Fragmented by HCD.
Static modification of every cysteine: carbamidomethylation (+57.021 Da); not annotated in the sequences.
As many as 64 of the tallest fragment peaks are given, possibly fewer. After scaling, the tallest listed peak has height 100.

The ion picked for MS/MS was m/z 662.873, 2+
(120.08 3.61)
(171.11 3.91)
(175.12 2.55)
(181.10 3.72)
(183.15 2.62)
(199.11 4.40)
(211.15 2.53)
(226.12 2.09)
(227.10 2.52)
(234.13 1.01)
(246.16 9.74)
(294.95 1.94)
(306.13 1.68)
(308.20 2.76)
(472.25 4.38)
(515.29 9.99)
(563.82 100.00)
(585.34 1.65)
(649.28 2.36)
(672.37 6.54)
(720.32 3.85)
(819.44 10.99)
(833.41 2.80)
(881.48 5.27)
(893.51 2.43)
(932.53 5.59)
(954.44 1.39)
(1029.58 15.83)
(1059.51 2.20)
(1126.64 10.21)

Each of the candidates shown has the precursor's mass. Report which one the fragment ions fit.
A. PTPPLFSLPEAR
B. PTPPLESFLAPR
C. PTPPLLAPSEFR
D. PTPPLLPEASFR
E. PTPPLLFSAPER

A = PTPPLFSLPEAR. Count the b and y ions that match: 12 for A, 8 for B, 8 for C, 8 for D and 9 for E.

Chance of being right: 99%
Peak assignments: 175.12 (y1), 246.16 (y2), 472.25 (y4), 585.34 (y5), 672.37 (y6), 819.44 (y7), 932.53 (y8), 1029.58 (y9), 515.29 (y9++), 1126.64 (y10), 563.82 (y10++), 199.11 (b2), 181.10 (b2-H2O), 171.11 (a2), 183.15 (internal PL-CO), 211.15 (internal PL), 227.10 (internal PE), 308.20 (internal PPL), 120.08 (immonium F)